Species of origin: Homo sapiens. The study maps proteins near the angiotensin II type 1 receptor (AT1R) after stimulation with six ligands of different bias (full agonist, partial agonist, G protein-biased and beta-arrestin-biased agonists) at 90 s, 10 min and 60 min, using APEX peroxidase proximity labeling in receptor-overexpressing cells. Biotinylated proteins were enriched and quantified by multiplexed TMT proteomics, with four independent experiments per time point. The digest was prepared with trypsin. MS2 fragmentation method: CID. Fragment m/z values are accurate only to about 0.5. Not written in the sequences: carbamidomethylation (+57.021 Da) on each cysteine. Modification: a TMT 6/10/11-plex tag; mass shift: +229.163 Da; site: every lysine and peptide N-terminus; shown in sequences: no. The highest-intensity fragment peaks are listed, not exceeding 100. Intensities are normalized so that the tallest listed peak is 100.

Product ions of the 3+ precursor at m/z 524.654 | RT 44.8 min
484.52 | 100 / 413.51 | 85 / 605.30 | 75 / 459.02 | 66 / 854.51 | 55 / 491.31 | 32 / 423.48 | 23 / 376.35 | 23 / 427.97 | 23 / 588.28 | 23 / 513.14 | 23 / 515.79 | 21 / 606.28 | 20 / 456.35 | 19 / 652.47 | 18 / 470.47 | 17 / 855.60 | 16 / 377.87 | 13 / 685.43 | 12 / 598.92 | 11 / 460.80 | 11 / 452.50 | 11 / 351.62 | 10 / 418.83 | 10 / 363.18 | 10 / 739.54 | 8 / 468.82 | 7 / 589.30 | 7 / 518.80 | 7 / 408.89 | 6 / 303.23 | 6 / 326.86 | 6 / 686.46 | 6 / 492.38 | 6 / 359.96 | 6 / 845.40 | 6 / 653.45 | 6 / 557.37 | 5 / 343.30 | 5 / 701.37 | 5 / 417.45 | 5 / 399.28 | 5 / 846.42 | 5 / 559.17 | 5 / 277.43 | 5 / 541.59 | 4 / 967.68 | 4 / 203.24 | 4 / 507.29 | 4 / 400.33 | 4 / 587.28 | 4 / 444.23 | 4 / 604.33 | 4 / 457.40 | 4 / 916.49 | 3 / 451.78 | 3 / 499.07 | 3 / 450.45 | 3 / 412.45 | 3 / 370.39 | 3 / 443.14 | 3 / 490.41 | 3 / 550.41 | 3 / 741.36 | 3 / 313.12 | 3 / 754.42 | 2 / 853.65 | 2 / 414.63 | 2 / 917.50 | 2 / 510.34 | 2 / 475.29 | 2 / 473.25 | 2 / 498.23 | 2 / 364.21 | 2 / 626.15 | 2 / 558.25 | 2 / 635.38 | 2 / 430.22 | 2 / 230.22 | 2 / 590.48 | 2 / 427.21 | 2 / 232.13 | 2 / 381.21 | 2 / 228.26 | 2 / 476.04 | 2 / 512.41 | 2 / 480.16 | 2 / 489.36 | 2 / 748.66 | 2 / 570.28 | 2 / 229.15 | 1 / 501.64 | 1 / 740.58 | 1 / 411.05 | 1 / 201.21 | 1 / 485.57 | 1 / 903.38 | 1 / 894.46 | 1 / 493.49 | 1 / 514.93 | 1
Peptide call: LIPVSDINDK, 99%
Mods: only the fixed ones | Elemental formula: C65[13C]8H124N14[15N]2O21 | Monoisotopic mass: 1570.9336 Da | Intensity explained: 50% | Backbone bonds with an ion: 9 of 9 | Measured neutral mass: 1570.940 Da | Residues the ladder does not order: none
Assignments: b1 at 343.30; y1 at 376.35; b6-H2O++ at 418.83; b6++ at 427.97; b2 at 456.35; b2 iso1 at 457.40; y6++ at 460.80; b7++ at 484.52; y2 at 491.31; y2 iso1 at 492.38; y7++ at 510.34; y3-NH3 at 588.28; y3-NH3 iso1 at 589.30; b9++ at 598.92; y3 at 605.30; y3 iso1 at 606.28; b4 at 652.47; b4 iso1 at 653.45; y4-NH3 at 701.37; b5 at 739.54; b5 iso1 at 740.58; b6 at 854.51; b6 iso1 at 855.60; b7 at 967.68